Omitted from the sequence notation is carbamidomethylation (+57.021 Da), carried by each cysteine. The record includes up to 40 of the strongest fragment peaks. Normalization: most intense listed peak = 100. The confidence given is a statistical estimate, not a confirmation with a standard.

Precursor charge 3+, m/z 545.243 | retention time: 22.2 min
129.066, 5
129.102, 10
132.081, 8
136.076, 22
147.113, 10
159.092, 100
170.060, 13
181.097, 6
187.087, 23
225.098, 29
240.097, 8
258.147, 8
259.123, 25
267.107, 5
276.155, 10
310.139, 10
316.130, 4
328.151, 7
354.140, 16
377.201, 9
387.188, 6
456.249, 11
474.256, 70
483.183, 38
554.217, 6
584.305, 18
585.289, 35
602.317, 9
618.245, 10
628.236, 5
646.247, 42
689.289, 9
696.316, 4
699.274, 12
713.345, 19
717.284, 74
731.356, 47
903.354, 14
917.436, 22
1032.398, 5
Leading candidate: SHEEYAWEQPTEK
Reliability: 99%
Alternative assignments: none in contention
Modifications: none
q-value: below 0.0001
Protein: Uncharacterized protein (SMACR_07973, A0A8S8ZSN2)
Location: 85-97
Neutral mass: 1632.707 Da
Peaks accounted for: immonium W = 159.092, b6 = 717.284, y4 = 474.256, y6 = 731.356, b5 = 646.247, b4 = 483.183, y5-NH3 = 585.289, b2 = 225.098, immonium Y = 136.076, y7 = 917.436, y6-H2O = 713.345, y5-H2O = 584.305, b3 = 354.140, b7 = 903.354, b6-H2O = 699.274, y4-H2O = 456.249, y1 = 147.113, y2 = 276.155, y1-H2O = 129.102, internal PTE-H2O = 310.139, y3 = 377.201, a6 = 689.289, y5 = 602.317, y2-H2O = 258.147, internal PTE = 328.151, b5-H2O = 628.236, b8 = 1032.398, internal HE = 267.107, internal WE = 316.130

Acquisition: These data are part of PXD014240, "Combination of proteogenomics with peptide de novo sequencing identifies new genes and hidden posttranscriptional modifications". Sample source (organism): Sordaria macrospora. Sample details: strain: R19027 (wild type); genotype: wild type; genome: PRJNA391581; material: mycelium; time: 7 days; medium: BMM liquid medium; method: trypsin digestion, pH 8. The digesting enzyme was trypsin.